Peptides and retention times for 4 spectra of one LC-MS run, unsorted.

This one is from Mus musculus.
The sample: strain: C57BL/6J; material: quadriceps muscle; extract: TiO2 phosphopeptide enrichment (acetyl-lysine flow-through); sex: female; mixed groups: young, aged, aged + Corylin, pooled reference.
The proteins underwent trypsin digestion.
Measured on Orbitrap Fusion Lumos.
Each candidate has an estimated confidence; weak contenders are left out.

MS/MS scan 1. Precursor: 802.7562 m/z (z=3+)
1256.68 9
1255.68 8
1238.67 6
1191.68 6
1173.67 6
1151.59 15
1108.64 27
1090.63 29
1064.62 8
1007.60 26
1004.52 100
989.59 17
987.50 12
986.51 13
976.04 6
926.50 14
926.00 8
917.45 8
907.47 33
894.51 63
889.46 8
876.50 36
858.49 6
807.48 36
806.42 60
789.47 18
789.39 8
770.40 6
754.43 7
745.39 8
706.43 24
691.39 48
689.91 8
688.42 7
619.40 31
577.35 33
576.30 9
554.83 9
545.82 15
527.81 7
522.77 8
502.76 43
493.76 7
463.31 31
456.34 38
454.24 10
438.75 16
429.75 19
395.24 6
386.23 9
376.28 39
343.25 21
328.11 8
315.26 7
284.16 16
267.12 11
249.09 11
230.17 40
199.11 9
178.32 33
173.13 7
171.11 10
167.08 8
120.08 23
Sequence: (tmt)-LIYSTSLTM(ox)FPTN(deam)NNSK(tmt)
Match confidence: 0.98
Labelled peaks:
1004.52: y(7)
894.51: b(6)
806.42: y(5)
691.39: y(4)
502.76: y(7)++
230.17: cleaved tag
376.28: y(1)
456.34: b(2)
807.48: b(5)
876.50: b(6)-H2O
907.47: y(6)
577.35: y(3)
619.40: b(3)
463.31: y(2)
1090.63: b(8)-H2O
1108.64: b(8)
1007.60: b(7)
706.43: b(4)
120.08: Imm-F
343.25: b(1)
789.47: b(5)-H2O
989.59: b(7)-H2O
1151.59: y(8)
986.51: y(7)-H2O
987.50: y(7)-NH3
249.09: int TM(ox)
171.11: int PT-CO
454.24: y(6)++
576.30: y(8)++
1256.68: b(9) M+1
199.11: int PT
1255.68: b(9)
889.46: y(6)-H2O
789.39: y(5)-NH3
493.76: y(7)-H2O++
688.42: b(4)-H2O
315.26: a(1)
1191.68: b(9)-CH4SO
RT (min): 66.0

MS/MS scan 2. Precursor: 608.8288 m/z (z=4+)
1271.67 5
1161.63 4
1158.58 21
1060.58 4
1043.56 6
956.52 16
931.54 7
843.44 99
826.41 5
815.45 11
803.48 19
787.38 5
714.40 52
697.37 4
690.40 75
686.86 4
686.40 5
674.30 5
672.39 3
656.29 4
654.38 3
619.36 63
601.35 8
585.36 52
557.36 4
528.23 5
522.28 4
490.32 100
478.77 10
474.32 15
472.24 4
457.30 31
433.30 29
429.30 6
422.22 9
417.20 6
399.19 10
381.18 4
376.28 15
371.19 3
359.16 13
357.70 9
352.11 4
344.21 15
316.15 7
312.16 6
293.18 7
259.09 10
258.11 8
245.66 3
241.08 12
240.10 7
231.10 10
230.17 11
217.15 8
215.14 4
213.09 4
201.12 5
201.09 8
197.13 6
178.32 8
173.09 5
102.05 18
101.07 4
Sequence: (tmt)-NLQQ(deam)EISDLTEQIAEGGK(tmt)
Match confidence: 0.99
Labelled peaks:
490.32: y(3)
843.44: b(5)
690.40: y(5)
619.36: y(4)
714.40: b(4)
585.36: b(3)
457.30: b(2)
433.30: y(2)
1158.58: b(8)
803.48: y(6)
102.05: Imm-E
956.52: b(6)
376.28: y(1)
344.21: b(1)
359.16: int TEQ
241.08: int Q(deam)E-H2O
230.17: cleaved tag
815.45: a(5)
231.10: int TE
259.09: int Q(deam)E
258.11: int QQ(deam)
601.35: y(4)-H2O
217.15: y(2)++
201.09: int AE
931.54: y(7)
316.15: int ISD
197.13: int LT-H2O
417.20: int SDLT
1043.56: b(7)
429.30: a(2)
826.41: b(5)-NH3
1271.67: b(9)
686.40: a(4)
173.09: int AE-CO
201.12: int IS
522.28: y(8)-NH3++
101.07: Imm-Q
686.86: y(11)-NH3++
472.24: int LTEQ
1060.58: y(8)
215.14: int LT
697.37: b(4)-NH3
213.09: int TE-H2O
557.36: a(3)
1161.63: y(9)
672.39: y(5)-H2O
371.19: int LQQ(deam)
245.66: y(3)++
RT (min): 81.8

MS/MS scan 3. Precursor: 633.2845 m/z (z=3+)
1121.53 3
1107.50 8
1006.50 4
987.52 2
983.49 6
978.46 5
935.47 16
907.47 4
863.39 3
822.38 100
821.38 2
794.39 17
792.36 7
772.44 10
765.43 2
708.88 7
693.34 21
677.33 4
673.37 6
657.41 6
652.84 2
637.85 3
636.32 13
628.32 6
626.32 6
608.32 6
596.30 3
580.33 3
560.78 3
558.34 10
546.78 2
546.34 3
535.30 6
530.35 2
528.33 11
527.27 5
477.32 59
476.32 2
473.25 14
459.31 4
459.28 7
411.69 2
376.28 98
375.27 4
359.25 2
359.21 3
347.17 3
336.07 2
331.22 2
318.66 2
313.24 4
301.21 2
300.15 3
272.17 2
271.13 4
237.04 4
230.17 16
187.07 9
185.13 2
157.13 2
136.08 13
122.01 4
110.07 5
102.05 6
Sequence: (tmt)-ENYGELADC(mmts)C(triox)TK(tmt)
Match confidence: 0.90
Labelled peaks:
822.38: b(5)
376.28: y(1)
477.32: y(2)
693.34: b(4)
794.39: a(5)
230.17: cleaved tag
935.47: b(6)
473.25: b(2)
136.08: Imm-Y
636.32: b(3)
187.07: int GE
628.32: y(3)
102.05: Imm-E
608.32: a(3)
907.47: a(6)
1006.50: b(7)
459.31: y(2)-H2O
300.15: int GEL
1121.53: b(8)
359.21: b(1)
185.13: int LA
336.07: int ADC(mmts)
157.13: int LA-CO
359.25: y(1)-NH3
331.22: a(1)
RT (min): 54.7

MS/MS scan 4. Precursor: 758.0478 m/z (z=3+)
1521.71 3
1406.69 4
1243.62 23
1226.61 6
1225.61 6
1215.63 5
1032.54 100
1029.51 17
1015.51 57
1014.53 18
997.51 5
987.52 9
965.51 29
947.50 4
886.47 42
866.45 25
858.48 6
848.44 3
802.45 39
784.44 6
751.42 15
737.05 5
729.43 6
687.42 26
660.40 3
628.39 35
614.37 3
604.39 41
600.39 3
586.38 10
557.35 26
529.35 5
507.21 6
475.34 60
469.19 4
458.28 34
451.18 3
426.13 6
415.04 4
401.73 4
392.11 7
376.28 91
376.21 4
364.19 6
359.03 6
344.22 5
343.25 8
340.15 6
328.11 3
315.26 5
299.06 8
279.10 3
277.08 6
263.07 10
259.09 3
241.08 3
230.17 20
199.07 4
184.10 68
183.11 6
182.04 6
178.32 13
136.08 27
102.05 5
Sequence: (tmt)-IDVAEEEK(succ)YDM(ox)EVK(tmt)
Match confidence: 0.90
Labelled peaks:
376.28: y(1)
475.34: y(2)
1015.51: b(7)
886.47: b(6)
604.39: y(3)
802.45: y(5)-CH4SO
628.39: b(4)
458.28: b(2)
965.51: y(6)-CH4SO
136.08: Imm-Y
687.42: y(4)-CH4SO
557.35: b(3)
866.45: y(5)
1243.62: b(8)
230.17: cleaved tag
1029.51: y(6)
751.42: y(4)
586.38: y(3)-H2O
263.07: int DM(ox)
987.52: a(7)
343.25: b(1)
392.11: int DM(ox)E
858.48: a(6)
1226.61: b(8)-H2O M+1
277.08: int M(ox)E
426.13: int YDM(ox)
1225.61: b(8)-H2O
507.21: int K(succ)YD
1215.63: a(8)
102.05: Imm-E
997.51: b(7)-H2O
315.26: a(1)
529.35: a(3)
344.22: y(4)-CH4SO++
1406.69: b(9)
376.21: y(4)++
848.44: y(5)-H2O
1521.71: b(10)
241.08: int EE-H2O
279.10: int YD
600.39: a(4)
259.09: int EE
RT (min): 54.9